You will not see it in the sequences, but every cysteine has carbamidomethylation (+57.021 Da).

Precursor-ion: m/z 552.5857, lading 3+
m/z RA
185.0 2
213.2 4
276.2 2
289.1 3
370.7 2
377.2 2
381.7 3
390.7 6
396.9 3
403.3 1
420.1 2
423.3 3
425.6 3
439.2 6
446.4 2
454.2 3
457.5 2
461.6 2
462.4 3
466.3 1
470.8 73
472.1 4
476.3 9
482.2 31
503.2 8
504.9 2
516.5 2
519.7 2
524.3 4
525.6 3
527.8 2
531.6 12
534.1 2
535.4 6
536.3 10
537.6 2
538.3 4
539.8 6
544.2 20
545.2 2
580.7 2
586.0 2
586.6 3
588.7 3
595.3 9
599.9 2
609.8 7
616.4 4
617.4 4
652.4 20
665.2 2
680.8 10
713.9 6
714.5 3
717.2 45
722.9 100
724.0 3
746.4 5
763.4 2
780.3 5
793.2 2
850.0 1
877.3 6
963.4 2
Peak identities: 423.3 = y3 +FTR | 538.3 = y4 +D | 595.3 = y5 +G | 652.4 = y6 +G | 780.3 = y7 +Q | 390.7 = y7^2+ | 470.8 = y8^2+ +C | 536.3 = y9^2+ +M | 609.8 = y10^2+ +F | 531.6 = b9^2+ | 617.4 = b11^2+ +GD
Possible sequences:
- IIPNFMCQGGDFTR	strong
Modifications: only the fixed ones
Molecular formula: C72H110N20O21S2
Monoisotopic mass: 1654.7596 Da
Mass error: -14.7 ppm
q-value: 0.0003
Taxon: Oryza sativa

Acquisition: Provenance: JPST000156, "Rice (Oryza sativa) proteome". Sample origin: Oryza sativa. Recorded for this sample: material: undifferentiated cultured cells; extract: tryptic digest; fraction: IEF fraction 1. The digesting enzyme was trypsin. Data were collected on LTQ Orbitrap. Fragments were measured at unit resolution, so match them within 0.5 m/z.